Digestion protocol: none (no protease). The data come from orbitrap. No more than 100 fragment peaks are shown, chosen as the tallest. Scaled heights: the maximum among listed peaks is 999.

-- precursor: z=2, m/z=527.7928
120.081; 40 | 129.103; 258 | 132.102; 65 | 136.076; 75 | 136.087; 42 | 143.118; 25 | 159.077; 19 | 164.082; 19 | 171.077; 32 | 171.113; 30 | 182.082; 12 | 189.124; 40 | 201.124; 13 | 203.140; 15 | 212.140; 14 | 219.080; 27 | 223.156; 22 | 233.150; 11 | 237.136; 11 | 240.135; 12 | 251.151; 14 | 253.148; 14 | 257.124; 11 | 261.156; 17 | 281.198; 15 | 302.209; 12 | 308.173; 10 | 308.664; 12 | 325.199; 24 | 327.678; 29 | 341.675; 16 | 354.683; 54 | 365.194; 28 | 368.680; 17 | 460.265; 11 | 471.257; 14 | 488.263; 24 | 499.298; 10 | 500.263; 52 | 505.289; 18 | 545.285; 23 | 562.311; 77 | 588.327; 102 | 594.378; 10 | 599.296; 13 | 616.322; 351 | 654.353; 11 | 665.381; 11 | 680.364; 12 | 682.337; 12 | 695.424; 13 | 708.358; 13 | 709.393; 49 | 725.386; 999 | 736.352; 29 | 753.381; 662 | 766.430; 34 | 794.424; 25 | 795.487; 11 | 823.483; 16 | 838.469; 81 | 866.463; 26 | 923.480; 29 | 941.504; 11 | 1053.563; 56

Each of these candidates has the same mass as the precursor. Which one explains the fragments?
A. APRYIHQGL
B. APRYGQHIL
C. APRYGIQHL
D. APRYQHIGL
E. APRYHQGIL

Choice D (APRYQHIGL).

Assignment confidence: almost certain, 99%
Interpreted peaks:
132.102	y1
136.076	immonium Y
171.113	y2-H2O
189.124	y2
302.209	y3
308.173	b3-NH3
308.664	b5++
325.199	b3
368.680	b6-NH3++
460.265	a4
488.263	b4
545.285	internal-PRYQ
588.327	a5
599.296	b5-NH3
616.322	b5
725.386	a6
736.352	b6-NH3
753.381	b6
838.469	a7
866.463	b7
923.480	b8